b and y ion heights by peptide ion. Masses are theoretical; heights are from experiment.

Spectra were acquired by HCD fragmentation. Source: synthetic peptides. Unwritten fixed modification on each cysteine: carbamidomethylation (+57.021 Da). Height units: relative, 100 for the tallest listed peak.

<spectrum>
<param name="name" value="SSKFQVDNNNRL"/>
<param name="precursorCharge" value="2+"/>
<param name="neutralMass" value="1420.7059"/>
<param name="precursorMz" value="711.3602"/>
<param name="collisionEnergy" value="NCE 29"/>
<x>175.071 288.203 303.166 373.183 402.246 450.235 516.289 560.281 578.293 624.328 630.332 645.813 667.844 677.362 745.359 792.389 844.427 906.432 972.486 1020.474 1119.554 1134.517 1247.649</x>
<ab>4 4 28 2 6 49 8 9 20 68 48 12 15 19 74 12 73 2 88 1 100 1 3</ab>
<assignment>"b2" "y2" "b3" "y6^2+" "y3" "b4" "y4" "y9^2+" "b5" "y10^2+" "y5" "b11^2+" "y11^2+" "b6" "y6" "b7" "y7" "b8" "y8" "b9" "y9" "b10" "y10"</assignment>
</spectrum>

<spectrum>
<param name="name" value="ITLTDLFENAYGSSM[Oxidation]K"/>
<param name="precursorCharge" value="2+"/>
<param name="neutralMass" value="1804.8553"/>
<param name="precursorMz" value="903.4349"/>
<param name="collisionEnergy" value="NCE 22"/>
<x>147.113 215.139 294.148 328.223 381.180 429.271 468.212 525.234 544.298 575.248 631.790 657.382 688.297 689.303 739.827 759.334 796.369 804.450 846.893 873.377 933.493 1002.420 1047.536 1118.573 1149.488 1262.572 1281.636 1338.658 1377.599 1425.690 1478.647 1591.731 1659.757 1692.779</x>
<ab>7 27 9 6 31 23 26 80 46 1 1 33 53 11 15 25 57 24 16 59 19 82 7 24 100 30 17 5 35 5 34 10 2 2</ab>
<assignment>"y1" "b2" "y2" "b3" "y3" "b4" "y4" "y5" "b5" "y10^2+" "y11^2+" "b6" "y6" "y12^2+" "y13^2+" "y7" "y14^2+" "b7" "y15^2+" "y8" "b8" "y9" "b9" "b10" "y10" "y11" "b11" "b12" "y12" "b13" "y13" "y14" "b15" "y15"</assignment>
</spectrum>

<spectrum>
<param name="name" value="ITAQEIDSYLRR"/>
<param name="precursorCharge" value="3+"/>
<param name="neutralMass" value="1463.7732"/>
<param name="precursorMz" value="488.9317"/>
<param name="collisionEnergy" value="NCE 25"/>
<x>175.119 215.139 286.176 347.703 405.217 414.235 461.759 526.280 543.277 590.309 607.367 625.828 676.352 694.399 771.388</x>
<ab>1 12 1 4 1 1 4 8 1 13 1 100 81 2 1</ab>
<assignment>"y1" "b2" "b3" "y5^2+" "y6^2+" "b4" "y7^2+" "y8^2+" "b5" "y9^2+" "y4" "y10^2+" "y11^2+" "y5" "b7"</assignment>
</spectrum>

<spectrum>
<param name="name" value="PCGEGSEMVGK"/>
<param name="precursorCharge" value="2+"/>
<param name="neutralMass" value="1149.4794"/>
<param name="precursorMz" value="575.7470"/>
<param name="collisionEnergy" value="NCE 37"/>
<x>147.113 204.134 258.091 303.203 315.112 434.243 444.155 501.176 707.339 717.251 848.291 893.403 1053.434</x>
<ab>30 100 64 39 11 30 27 14 34 38 10 58 54</ab>
<assignment>"y1" "y2" "b2" "y3" "b3" "y4" "b4" "b5" "y7" "b7" "b8" "y9" "y10"</assignment>
</spectrum>

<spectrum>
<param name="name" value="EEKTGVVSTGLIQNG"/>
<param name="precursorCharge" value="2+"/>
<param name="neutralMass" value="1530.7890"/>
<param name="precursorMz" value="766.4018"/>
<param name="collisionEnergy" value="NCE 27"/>
<x>190.082 259.092 318.141 431.225 488.235 494.751 551.293 601.330 607.835 644.325 671.864 702.378 743.393 789.410 830.425 888.479 931.473 988.495 1101.579 1145.616 1214.663 1273.711 1342.721</x>
<ab>45 5 100 19 13 7 20 8 8 32 10 15 49 29 13 12 9 22 68 5 69 7 21</ab>
<assignment>"y2" "b2" "y3" "y4" "b4" "b10^2+" "b11^2+" "y6" "b12^2+" "b6" "b13^2+" "y7" "b7" "y8" "b8" "y9" "b9" "b10" "b11" "y12" "b12" "y13" "b13"</assignment>
</spectrum>

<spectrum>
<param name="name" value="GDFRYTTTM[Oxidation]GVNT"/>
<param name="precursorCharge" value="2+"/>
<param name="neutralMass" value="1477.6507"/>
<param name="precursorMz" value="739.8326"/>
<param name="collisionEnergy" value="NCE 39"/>
<x>120.066 173.056 234.108 320.124 370.672 476.225 639.289 740.336 841.384 942.432 1089.467 1146.488 1245.557</x>
<ab>48 9 100 12 5 87 23 38 34 55 21 51 8</ab>
<assignment>"y1" "b2" "y2" "b3" "b6^2+" "b4" "b5" "b6" "b7" "b8" "b9" "b10" "b11"</assignment>
</spectrum>

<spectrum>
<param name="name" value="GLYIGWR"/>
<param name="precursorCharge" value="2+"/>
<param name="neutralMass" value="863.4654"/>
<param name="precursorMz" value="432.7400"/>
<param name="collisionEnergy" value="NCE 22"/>
<x>171.113 175.119 266.156 334.176 347.687 361.198 404.229 418.220 447.260 504.282 531.304 690.361 694.367</x>
<ab>26 3 1 41 45 6 2 100 5 1 69 1 96</ab>
<assignment>"b2" "y1" "y4^2+" "b3" "y5^2+" "y2" "y6^2+" "y3" "b4" "b5" "y4" "b6" "y5"</assignment>
</spectrum>

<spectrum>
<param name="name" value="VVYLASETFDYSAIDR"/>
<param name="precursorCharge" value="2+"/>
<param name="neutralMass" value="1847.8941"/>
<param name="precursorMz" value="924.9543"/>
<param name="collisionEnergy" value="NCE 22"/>
<x>199.144 290.146 362.207 475.292 546.329 561.299 825.886 839.389 863.451 986.458 1087.505 1216.548 1303.580 1374.617 1650.765</x>
<ab>25 18 45 34 32 19 43 25 18 45 66 34 100 72 18</ab>
<assignment>"b2" "y2" "b3" "b4" "b5" "y5" "y14^2+" "y7" "b8" "y8" "y9" "y10" "y11" "y12" "y14"</assignment>
</spectrum>

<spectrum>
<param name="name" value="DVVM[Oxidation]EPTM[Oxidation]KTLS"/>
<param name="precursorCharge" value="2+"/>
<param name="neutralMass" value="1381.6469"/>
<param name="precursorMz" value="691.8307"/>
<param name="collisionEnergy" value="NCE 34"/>
<x>106.050 215.103 219.134 314.171 320.182 397.210 448.277 461.206 461.731 532.244 535.249 582.767 584.783 590.249 595.312 696.360 788.349 793.412 922.455 935.385 1069.490 1164.527 1168.559</x>
<ab>4 100 15 50 2 8 12 24 8 3 3 2 2 10 5 3 2 28 7 4 6 5 1</ab>
<assignment>"y1" "b2" "y2" "b3" "y3" "y7^2+" "y4" "b4" "y8^2+" "b9^2+" "y9^2+" "b10^2+" "y10^2+" "b5" "y5" "y6" "b7" "y7" "y8" "b8" "y9" "b10" "y10"</assignment>
</spectrum>

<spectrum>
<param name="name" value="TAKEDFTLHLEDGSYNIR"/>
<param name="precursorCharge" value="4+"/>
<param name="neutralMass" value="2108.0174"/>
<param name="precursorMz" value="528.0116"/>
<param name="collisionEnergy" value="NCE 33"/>
<x>173.092 175.119 201.627 273.132 283.158 288.203 301.187 326.674 346.666 402.246 430.230 467.561 522.261 522.263 545.257 565.309 578.803 643.325 646.318 652.341 658.833 692.325 700.838 709.357 709.363 729.349 772.865 793.373 824.390 904.926 906.457 953.432 1043.516 1066.516 1156.600 1203.575</x>
<ab>9 25 1 1 7 27 4 1 1 100 6 1 16 16 8 56 7 15 2 9 1 8 15 8 8 20 10 3 3 1 6 2 3 3 1 1</ab>
<assignment>"b2" "y1" "y3^2+" "b5^2+" "y4^2+" "y2" "b3" "y5^2+" "b6^2+" "y3" "b4" "b12^3+" "b9^2+" "y13^3+" "b5" "y4" "b10^2+" "b11^2+" "y16^3+" "y5" "y11^2+" "b6" "b12^2+" "y12^2+" "y6" "b13^2+" "b14^2+" "b7" "y7" "y15^2+" "b8" "y8" "b9" "y9" "b10" "y10"</assignment>
</spectrum>

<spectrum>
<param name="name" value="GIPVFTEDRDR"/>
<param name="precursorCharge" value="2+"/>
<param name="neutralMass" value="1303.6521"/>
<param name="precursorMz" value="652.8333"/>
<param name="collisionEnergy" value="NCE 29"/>
<x>171.113 175.119 268.166 290.146 367.234 396.186 446.247 469.720 514.302 519.254 561.274 567.781 615.350 624.323 690.317 744.393 791.364 859.420 938.433 1015.521 1037.501 1130.548 1134.554</x>
<ab>2 14 3 1 1 1 7 4 1 1 2 100 1 1 1 1 2 1 3 1 1 8 2</ab>
<assignment>"b2" "y1" "b3" "y2" "b4" "y6^2+" "y3" "y7^2+" "b5" "y8^2+" "y4" "y9^2+" "b6" "y10^2+" "y5" "b7" "y6" "b8" "y7" "b9" "y8" "b10" "y9"</assignment>
</spectrum>

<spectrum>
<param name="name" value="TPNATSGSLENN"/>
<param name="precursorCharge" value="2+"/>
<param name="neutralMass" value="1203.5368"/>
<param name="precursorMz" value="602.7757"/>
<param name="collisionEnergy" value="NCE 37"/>
<x>133.061 199.108 247.104 313.151 384.188 485.235 572.267 629.289 716.321 829.405</x>
<ab>100 25 53 20 54 23 11 17 25 9</ab>
<assignment>"y1" "b2" "y2" "b3" "b4" "b5" "b6" "b7" "b8" "b9"</assignment>
</spectrum>

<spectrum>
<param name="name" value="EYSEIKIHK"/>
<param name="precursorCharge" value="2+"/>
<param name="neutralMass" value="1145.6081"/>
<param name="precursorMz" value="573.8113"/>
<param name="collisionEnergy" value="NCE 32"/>
<x>147.113 284.172 293.113 380.145 384.242 397.256 427.758 500.759 509.290 525.351 622.272 638.435 767.477 854.509 863.451 1000.510</x>
<ab>88 49 27 8 9 31 47 28 47 39 13 45 22 100 13 36</ab>
<assignment>"y1" "y2" "b2" "b3" "y6^2+" "y3" "y7^2+" "b8^2+" "y8^2+" "y4" "b5" "y5" "y6" "y7" "b7" "b8"</assignment>
</spectrum>

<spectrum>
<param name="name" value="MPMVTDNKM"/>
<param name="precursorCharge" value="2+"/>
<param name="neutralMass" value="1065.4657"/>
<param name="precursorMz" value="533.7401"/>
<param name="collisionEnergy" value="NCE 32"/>
<x>150.058 229.101 278.153 360.141 392.196 459.209 459.215 468.220 507.223 560.257 608.271 675.284 707.339 838.380 917.422 935.432</x>
<ab>26 79 25 47 38 30 30 100 16 4 61 11 72 67 5 65</ab>
<assignment>"y1" "b2" "y2" "b3" "y3" "b4" "b8^2+" "y8^2+" "y4" "b5" "y5" "b6" "y6" "y7" "b8" "y8"</assignment>
</spectrum>